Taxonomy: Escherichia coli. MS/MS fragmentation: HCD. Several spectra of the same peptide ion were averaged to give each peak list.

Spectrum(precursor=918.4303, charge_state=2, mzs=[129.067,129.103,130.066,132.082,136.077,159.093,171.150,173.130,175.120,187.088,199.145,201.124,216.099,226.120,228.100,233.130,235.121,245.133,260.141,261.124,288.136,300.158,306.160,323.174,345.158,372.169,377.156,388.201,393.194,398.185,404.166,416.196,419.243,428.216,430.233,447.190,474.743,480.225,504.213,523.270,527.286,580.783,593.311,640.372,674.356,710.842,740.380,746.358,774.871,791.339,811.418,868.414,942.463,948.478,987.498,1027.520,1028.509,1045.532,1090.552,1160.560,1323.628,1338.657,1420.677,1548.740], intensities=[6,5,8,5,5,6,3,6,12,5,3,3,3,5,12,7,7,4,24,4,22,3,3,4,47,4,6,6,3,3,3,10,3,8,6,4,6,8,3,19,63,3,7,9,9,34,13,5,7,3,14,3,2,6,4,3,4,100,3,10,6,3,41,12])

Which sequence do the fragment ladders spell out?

Precursor at m/z 918.4303 and 2+, hence neutral mass 1834.846 Da.

Start at 19.018 (water plus a proton) and follow the y series from the C-terminus:
y1 175.120: +156.102 = R
y2 306.160: +131.040 = M
y3 393.194: +87.034 = S
y4 480.225: +87.031 = S
y5 593.311: +113.086 = L/I
y6 740.380: +147.069 = F
y7 811.418: +71.038 = A
y8 948.478: +137.060 = H
y9 1045.532: +97.054 = P
y10 1160.560: +115.028 = D
y11 1323.628: +163.068 = Y
y12 1420.677: +97.049 = P
y(n) 1548.740: +128.063 = possibly Q, or A + G
Delta mass, final y ion to intact peptide (MH+): 287.11 = possibly T + W

The b ladder begins at 1.007 (a proton) and is read from the N-terminus:
b2 288.136: +287.129 = possibly M + R, or T + W
b3 345.158: +57.022 = G
b4 416.196: +71.038 = A
b(n) 791.339: +375.143 = unidentified residues

Result: <287.129>GAPYDPHAFLSSMR, incomplete where a mass is shown. Mass does not tell L from I, so L stands for either.

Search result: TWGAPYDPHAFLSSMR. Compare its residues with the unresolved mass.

287.129 = TW (calculated 287.127)
Peptide mass: 1834.846 Da (calculated).

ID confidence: 0.99
Ions assigned: 129.067 = int(GA), 136.077 = imm Y, 159.093 = imm W, 173.130 = int(LS-CO), 175.120 = y1, 201.124 = int(LS), 226.120 = int(GAP), 233.130 = int(PY-CO), 235.121 = int(PH), 260.141 = a2, 261.124 = int(PY), 288.136 = b2, 306.160 = y2, 345.158 = b3, 388.201 = a4, 393.194 = y3, 398.185 = b4-H2O, 416.196 = b4, 447.190 = int(APYD), 474.743 = y8²⁺, 480.225 = y4, 523.270 = y9²⁺, 580.783 = y10²⁺, 593.311 = y5, 710.842 = y12²⁺, 740.380 = y6, 746.358 = y13²⁺, 774.871 = y14²⁺, 791.339 = b7, 811.418 = y7, 948.478 = y8, 1027.520 = y9-H2O, 1028.509 = y9-NH3, 1045.532 = y9, 1160.560 = y10, 1323.628 = y11, 1420.677 = y12, 1548.740 = y14